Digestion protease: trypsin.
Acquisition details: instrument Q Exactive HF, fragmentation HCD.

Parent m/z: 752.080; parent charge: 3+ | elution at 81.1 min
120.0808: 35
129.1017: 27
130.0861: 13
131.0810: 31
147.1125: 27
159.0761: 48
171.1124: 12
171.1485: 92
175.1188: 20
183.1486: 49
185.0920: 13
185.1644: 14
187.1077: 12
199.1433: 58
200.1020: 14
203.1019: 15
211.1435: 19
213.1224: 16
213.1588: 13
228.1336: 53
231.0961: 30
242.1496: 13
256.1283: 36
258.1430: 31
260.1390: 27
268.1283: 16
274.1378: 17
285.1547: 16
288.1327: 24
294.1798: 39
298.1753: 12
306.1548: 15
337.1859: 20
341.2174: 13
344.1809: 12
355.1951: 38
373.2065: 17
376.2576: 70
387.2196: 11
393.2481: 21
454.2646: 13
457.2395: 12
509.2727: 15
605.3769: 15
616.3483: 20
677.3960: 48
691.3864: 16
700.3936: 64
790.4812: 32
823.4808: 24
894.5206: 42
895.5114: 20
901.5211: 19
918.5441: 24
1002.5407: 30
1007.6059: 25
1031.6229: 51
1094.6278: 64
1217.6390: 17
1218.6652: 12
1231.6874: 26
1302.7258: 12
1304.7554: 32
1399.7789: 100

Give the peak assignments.
ion	m/z
imm F	120.0808
a2	131.0810
b2	159.0761
y1	175.1188
b3	258.1430
int(SPI)	298.1753
int(PAH)	306.1548
b5	457.2395
y5	605.3769
y11++	616.3483
y13-H2O++	691.3864
y13++	700.3936
y7	823.4808
y8	894.5206
y9	1007.6059
y10	1094.6278
y11	1231.6874
y12	1302.7258
y13	1399.7789

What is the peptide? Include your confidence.
SAVQATSPIPAHSLAAFGLFLR
ID confidence: very high
Next best: none

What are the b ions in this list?
b2, b3 and b5.

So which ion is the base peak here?
m/z 1399.7789 is y13: the last 13 residues (PAHSLAAFGLFLR), charge 1+.

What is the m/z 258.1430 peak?
You are looking at b3 at m/z 258.1430, which corresponds to the first 3 residues (SAV), charge 1+.